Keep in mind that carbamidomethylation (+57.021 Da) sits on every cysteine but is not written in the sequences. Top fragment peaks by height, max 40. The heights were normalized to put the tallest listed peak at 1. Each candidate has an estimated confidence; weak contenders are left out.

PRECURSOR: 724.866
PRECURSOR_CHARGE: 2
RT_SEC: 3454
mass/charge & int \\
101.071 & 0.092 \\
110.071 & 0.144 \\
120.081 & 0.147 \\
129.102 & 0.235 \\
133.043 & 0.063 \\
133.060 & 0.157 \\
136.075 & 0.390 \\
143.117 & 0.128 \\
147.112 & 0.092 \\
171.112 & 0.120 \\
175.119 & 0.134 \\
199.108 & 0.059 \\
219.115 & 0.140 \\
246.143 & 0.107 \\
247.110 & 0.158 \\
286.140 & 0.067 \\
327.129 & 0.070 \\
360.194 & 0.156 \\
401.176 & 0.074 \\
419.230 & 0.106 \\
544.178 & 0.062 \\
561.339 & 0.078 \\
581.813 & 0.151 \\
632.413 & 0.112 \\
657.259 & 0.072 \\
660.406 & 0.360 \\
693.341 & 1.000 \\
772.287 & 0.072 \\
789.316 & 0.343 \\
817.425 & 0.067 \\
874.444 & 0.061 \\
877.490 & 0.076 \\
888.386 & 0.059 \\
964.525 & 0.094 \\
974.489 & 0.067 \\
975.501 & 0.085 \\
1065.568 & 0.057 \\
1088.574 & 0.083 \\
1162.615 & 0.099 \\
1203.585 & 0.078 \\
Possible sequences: {"KITAFVPNDGCLN": "likely"}
Measured neutral mass: 1447.717 Da
Interpreted peaks: 133.060: y1, 246.143: y2, 789.316: y7, 888.386: y8, 561.339: b5, 660.406: b6, 1203.585: b11, 772.287: y7-NH3, 632.413: a6, 327.129: internal PND, 419.230: internal TAFV, 544.178: internal PNDGC, 120.081: Imm-F, 133.043: Imm-C(cam)

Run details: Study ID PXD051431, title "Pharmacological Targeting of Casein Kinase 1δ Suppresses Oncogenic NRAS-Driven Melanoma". The sample derives from Homo sapiens. Sample details: material: cells; treatment: bait: FLAG-S-USP46; extract: tandem affinity purification (anti-FLAG then S-protein). The sample was digested using trypsin. Instrument = Q Exactive; fragmentation = HCD.